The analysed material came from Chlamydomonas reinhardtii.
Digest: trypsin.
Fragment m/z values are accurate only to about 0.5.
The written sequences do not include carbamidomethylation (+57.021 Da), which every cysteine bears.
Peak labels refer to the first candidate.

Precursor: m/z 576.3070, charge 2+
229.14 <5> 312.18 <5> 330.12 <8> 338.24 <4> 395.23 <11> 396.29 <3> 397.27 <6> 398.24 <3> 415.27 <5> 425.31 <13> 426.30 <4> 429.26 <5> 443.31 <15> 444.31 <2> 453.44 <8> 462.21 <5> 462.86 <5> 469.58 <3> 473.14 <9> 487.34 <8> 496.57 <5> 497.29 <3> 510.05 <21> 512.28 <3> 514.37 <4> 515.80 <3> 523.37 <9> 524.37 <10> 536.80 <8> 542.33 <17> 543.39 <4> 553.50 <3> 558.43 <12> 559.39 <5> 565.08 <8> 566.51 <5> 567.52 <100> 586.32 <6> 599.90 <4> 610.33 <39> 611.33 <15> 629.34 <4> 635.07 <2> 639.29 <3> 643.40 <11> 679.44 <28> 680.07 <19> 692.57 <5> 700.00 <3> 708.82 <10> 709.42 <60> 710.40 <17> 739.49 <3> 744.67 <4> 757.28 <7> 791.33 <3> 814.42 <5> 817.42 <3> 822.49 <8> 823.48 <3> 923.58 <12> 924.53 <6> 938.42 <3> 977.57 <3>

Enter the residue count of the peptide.
It contains 10 residues.

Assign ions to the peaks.
y_2 +YR 338.24
y_3 +G 395.23
y_4 +Q 523.37
y_5 +S 610.33
y_6 +V 709.42
y_7 +I 822.49
y_8 +T 923.58
b_2 +ID 229.14
b_3 +T 330.12
b_4 +I 443.31
b_5 +V 542.33
b_6 +S 629.34
b_8 +QG 814.42
b_9 +Y 977.57
y_8-H2O 2+ 453.44
b_3-H2O 312.18
b_4-H2O 425.31
b_5-H2O 524.37
b_7-H2O 739.49
a_4 415.27
a_5 514.37
parent-H2O 2+ 567.52
y_3 M+1 396.29
b_4 M+1 444.31
b_5 M+1 543.39
y_6 M+1 710.40
y_7 M+1 823.48
y_8 M+1 924.53

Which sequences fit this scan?
IDTIVSQGYR
Posterior probability: 99%

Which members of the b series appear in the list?
b2, b3, b4, b5, b6, b8 and b9.

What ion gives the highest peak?
m/z 567.52 is labelled parent-H2O 2+, which refers to the whole peptide after loss of water.